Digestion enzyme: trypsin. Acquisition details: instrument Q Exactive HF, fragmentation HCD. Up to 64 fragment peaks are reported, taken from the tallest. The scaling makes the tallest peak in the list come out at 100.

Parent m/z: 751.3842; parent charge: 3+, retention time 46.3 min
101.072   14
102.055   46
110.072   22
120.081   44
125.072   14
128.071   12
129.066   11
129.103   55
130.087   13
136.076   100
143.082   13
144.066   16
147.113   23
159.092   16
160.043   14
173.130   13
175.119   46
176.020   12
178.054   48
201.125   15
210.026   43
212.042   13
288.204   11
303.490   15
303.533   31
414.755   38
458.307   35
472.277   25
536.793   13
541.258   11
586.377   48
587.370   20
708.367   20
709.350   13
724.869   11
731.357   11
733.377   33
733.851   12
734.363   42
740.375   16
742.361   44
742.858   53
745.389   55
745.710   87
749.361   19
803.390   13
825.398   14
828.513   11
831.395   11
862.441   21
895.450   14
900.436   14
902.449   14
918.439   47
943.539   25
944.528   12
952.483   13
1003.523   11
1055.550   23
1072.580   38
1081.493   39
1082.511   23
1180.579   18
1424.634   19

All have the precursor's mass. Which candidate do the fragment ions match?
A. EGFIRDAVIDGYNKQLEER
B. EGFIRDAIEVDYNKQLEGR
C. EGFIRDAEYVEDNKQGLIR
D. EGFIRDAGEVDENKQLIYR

It is C, EGFIRDAEYVEDNKQGLIR.

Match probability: 99%
Fragment assignments:
- imm Q, 101.072
- a1, 102.055
- imm F, 120.081
- imm Y, 136.076
- y1, 175.119
- y2, 288.204
- y7(2+), 414.755
- y4, 458.307
- y8(2+), 472.277
- y9(2+), 536.793
- b9(2+), 541.258
- y5, 586.377
- y18(3+), 708.367
- parent-H2O(3+), 745.389
- parent-NH3(3+), 745.710
- y14(2+), 825.398
- y7, 828.513
- b8-H2O, 900.436
- b8, 918.439
- y8, 943.539
- y9-NH3, 1055.550
- y9, 1072.580
- b9, 1081.493
- b10, 1180.579
- b12, 1424.634